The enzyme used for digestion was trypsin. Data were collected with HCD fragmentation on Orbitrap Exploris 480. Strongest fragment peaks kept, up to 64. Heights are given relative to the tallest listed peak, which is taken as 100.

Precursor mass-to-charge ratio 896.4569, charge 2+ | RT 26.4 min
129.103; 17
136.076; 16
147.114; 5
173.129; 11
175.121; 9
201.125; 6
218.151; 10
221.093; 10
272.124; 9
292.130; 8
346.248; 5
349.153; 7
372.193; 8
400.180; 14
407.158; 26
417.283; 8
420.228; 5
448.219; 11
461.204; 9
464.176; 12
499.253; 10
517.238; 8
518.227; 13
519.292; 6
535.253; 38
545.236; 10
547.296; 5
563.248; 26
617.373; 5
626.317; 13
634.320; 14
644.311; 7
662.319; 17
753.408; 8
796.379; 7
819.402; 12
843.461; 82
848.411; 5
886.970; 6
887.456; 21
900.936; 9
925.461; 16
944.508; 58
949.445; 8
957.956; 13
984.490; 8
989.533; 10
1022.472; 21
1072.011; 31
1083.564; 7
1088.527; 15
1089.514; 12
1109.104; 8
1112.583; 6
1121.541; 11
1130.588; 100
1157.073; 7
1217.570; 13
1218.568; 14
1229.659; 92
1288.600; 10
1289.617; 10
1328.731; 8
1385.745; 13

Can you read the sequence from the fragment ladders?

The precursor at m/z 896.4569, charge 2+, has a neutral mass of 1790.899 Da.

From the C-terminus, the y series, with water plus one proton (19.018) as its origin:
y1 147.114: +128.096 = K
y2 218.151: +71.037 = A
y3 346.248: +128.097 = K
y4 417.283: +71.035 = A
y? 843.461: +426.178 = a gap of unknown composition
y? 944.508: +101.047 = T
y? 1130.588: +186.080 = W
y? 1229.659: +99.071 = V
y? 1328.731: +99.072 = V
y? 1385.745: +57.014 = G
Between the last y ion and the whole peptide (MH+): 406.16 = a gap of unknown composition

With a proton (1.007) as the starting point, the b ladder from the N-terminus reads:
b2 221.093: +220.086 = a gap that fits G + Y (order open)
b3 292.130: +71.037 = A
b4 407.158: +115.028 = D
b5 464.176: +57.018 = G
b6 563.248: +99.072 = V
b7 662.319: +99.071 = V
b9 949.445: +287.126 = a gap that fits M + R, or T + W (order open)

Putting the steps together: [220.086]ADGVVWT[426.178]AKAK. This is not a full sequence.

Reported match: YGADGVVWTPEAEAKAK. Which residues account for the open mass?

220.086 Da is YG, whose residues add up to 220.085.
426.178 Da is PEAE, whose residues add up to 426.175.
Calculated mass 1790.884 Da; observed 1790.899 Da.

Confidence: confident, 99%
Fragment annotation:
y1-18 129.10
imm Y 136.08
y1 147.11
y2-17 201.13
y2 218.15
b2 221.09
internal-DGV 272.12
b3 292.13
y3 346.25
b4 407.16
y4 417.28
b5 464.18
a6 535.25
b6-18 545.24
b6 563.25
internal-PEAEAK 626.32
a7 634.32
b7-18 644.31
b7 662.32
y8 843.46
y9 944.51
b9 949.45
y10-18 1112.58
y10 1130.59
y11 1229.66
y12 1328.73
y13 1385.75